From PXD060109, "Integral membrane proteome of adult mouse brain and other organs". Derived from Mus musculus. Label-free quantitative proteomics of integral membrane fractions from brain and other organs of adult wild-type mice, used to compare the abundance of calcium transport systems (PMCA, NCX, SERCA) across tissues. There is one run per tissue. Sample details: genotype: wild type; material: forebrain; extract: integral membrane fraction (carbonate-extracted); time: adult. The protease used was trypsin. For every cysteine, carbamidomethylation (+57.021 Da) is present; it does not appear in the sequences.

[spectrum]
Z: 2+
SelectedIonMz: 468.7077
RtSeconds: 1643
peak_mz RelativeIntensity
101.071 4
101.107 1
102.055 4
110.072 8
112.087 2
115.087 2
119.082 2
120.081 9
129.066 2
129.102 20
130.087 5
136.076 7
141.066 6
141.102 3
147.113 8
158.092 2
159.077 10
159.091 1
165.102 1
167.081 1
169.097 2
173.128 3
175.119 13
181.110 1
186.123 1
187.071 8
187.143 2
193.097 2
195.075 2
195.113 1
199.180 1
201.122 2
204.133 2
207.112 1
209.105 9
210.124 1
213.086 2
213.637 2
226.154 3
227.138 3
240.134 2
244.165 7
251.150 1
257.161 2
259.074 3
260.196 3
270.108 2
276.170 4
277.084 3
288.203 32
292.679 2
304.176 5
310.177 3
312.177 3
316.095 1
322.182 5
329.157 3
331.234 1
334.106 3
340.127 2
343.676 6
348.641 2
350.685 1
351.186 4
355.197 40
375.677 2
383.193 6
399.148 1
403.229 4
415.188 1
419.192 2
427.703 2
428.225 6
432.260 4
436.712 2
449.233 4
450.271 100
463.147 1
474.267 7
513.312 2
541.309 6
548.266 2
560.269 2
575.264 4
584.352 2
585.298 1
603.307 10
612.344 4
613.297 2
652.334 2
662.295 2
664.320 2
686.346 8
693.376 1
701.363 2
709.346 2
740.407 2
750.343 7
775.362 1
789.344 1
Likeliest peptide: GEM[Oxidation]EADIR (almost certain)
Theoretical neutral mass: 935.4018 Da | Precursor mass error: -1.1 ppm | Explained intensity: 25% | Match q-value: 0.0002 | Protein's organism: Mus musculus | Precursor neutral mass: 935.401 Da | Residues whose order the peaks leave open: G1-E2
Annotated peaks:
ion	m/z
y1	175.119
y2	288.203
y3	403.229
y4	474.267
y5	603.307
y6	750.343
y6^2+	375.677
b2	187.071
b3	334.106
b4	463.147
y1-NH3	158.092
y5-H2O	585.298
y6-CH4SO	686.346
y6-CH4SO^2+	343.676
b3-CH4SO	270.108
b3-H2O	316.095
b4-CH4SO	399.148
a2	159.077
imm(E)	102.055
imm(R-NH3)	112.087